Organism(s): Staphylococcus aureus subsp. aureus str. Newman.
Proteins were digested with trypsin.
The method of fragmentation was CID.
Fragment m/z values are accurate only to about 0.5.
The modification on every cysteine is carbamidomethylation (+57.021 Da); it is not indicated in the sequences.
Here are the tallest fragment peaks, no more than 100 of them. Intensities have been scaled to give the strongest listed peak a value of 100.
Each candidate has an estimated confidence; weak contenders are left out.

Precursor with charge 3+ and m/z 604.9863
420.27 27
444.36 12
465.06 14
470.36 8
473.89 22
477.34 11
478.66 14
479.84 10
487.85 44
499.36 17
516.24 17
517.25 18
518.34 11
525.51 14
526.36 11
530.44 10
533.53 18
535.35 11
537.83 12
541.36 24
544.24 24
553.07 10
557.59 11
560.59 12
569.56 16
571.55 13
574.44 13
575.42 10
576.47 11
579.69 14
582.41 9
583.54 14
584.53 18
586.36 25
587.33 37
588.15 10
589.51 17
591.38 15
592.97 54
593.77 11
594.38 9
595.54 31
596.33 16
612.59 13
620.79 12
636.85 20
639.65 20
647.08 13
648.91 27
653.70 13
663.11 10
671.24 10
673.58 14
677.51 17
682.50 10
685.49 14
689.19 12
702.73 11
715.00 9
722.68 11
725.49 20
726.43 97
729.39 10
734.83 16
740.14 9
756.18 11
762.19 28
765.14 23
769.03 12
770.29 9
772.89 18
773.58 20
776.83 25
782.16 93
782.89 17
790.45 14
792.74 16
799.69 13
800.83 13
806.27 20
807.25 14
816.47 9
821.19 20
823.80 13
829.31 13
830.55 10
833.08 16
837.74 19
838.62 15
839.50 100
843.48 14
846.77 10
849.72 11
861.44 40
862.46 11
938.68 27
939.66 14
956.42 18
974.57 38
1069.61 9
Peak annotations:
y8^2 420.27
y4 470.36
b9^2 487.85
b5 517.25
y5 541.36
y6-H2O 594.38
b12^2 636.85
y12^2 648.91
y7 726.43
b7-H2O 729.39
b15^2 773.58
y15^2 799.69
y8 839.50
b8 861.44
b8 isotope 862.46
b9 974.57
Peptide call: SQTTVTENIINAADSLK(+8.01)
ID confidence: 0.99
Next best: none found
Mods: a heavy SILAC label on K17
Theoretical neutral mass: 1811.9356 Da
Matched intensity: 27%
Bond coverage: 8 of 16
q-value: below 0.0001
Protein: D-3-phosphoglycerate dehydrogenase (serA, A0A0H3KDB7)
Location: 53-69
Observed mass: 1811.937 Da
Order not fixed by the main ion series: S1-Q2, T3-V5, T6-N8, N11-A12, D14-S15, L16-K17